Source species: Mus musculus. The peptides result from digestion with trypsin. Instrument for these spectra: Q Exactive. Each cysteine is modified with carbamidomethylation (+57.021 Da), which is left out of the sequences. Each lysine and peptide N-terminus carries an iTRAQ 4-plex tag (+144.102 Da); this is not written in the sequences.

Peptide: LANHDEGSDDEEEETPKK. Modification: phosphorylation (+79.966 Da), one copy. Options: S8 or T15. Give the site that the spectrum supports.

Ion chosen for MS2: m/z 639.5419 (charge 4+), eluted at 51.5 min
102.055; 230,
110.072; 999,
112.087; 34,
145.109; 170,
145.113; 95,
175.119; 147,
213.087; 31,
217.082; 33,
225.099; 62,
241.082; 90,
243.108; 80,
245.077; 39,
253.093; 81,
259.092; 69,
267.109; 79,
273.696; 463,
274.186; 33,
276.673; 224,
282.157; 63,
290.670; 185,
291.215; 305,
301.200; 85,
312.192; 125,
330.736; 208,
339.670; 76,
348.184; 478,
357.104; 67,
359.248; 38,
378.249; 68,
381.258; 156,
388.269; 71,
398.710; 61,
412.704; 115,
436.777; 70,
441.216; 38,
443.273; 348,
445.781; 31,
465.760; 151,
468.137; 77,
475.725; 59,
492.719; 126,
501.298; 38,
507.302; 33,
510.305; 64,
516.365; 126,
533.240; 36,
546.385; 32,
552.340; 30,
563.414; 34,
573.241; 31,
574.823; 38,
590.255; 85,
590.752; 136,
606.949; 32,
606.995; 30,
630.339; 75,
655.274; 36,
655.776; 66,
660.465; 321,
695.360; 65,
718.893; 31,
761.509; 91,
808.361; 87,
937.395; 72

Looking at y4++ at 381.258, y6++ at 510.305 and y4+ at 761.509, the match is with S8, not with T15. The peptide is LANHDEGS[+79.9663]DDEEEETPKK, with the modification on S8.

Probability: 0.99
Ions assigned: immonium H at 110.07, b5++ at 348.18, y2-NH3++ at 273.70, b3+ at 443.27, y3+ at 660.47, y1+ at 291.22, immonium E at 102.06, y3++ at 330.74, b4++ at 290.67, whole tag at 145.11, y4++ at 381.26, b10-H3PO4++ at 590.75, b6++ at 412.70, y4+ at 761.51, int. EE-H2O at 241.08, int. HD at 253.09, b5-NH3++ at 339.67, y8-H2O++ at 630.34, y5-H2O++ at 436.78, int. EE at 259.09, b5+ at 695.36, y6++ at 510.31, b4-NH3++ at 282.16, int. HD-CO at 225.10, b8-H3PO4++ at 475.73, int. DE at 245.08, y6-H2O++ at 501.30, y7++ at 574.82, b7++ at 441.22, b11-H3PO4++ at 655.27, b9-H3PO4++ at 533.24, y2+ at 563.41, int. DE-CO at 217.08, y1-NH3+ at 274.19, y2-NH3+ at 546.39, y5++ at 445.78